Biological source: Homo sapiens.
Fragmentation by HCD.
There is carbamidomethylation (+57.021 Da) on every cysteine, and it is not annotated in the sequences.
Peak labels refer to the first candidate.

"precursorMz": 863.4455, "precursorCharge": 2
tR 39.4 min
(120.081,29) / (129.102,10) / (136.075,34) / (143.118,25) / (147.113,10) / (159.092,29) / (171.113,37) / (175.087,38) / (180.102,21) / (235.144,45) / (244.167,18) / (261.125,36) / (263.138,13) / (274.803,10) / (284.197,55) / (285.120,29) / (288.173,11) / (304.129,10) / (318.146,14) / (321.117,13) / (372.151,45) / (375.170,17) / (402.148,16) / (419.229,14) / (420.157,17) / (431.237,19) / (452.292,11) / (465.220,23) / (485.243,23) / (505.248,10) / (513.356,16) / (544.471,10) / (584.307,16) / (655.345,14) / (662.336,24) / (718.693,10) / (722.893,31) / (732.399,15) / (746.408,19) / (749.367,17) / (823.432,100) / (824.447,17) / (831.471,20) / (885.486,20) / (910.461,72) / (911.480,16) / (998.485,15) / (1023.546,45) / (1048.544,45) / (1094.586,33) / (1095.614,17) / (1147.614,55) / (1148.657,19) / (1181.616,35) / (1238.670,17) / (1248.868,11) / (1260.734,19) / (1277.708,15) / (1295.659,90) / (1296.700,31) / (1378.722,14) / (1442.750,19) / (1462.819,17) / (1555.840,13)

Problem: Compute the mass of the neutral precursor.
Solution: 1724.876 Da, from (m/z − 1.00728) × 2.

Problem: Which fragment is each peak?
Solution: 285.120 [y2+ +HE], 372.151 [y3+ +S], 485.243 [y4+ +I], 584.307 [y5+ +V], 655.345 [y6+ +A], 823.432 [y8+ +PA], 910.461 [y9+ +S], 1023.546 [y10+ +L], 1094.586 [y11+ +A], 1181.616 [y12+ +S], 1295.659 [y14+ +GG], 171.113 [b2+ +AV], 284.197 [b3+ +L], 431.237 [b4+ +M[+15.9949]], 143.118 [a2+], 318.146 [internal LM[+15.9949]G], 375.170 [internal LM[+15.9949]GG]

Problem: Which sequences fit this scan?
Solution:
  AVLM[+15.9949]GGSALSPAAVISHE [0.99]

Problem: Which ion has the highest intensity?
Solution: Ion: y8+. m/z: 823.432. Corresponds to the last 8 residues (PAAVISHE), charge 1+.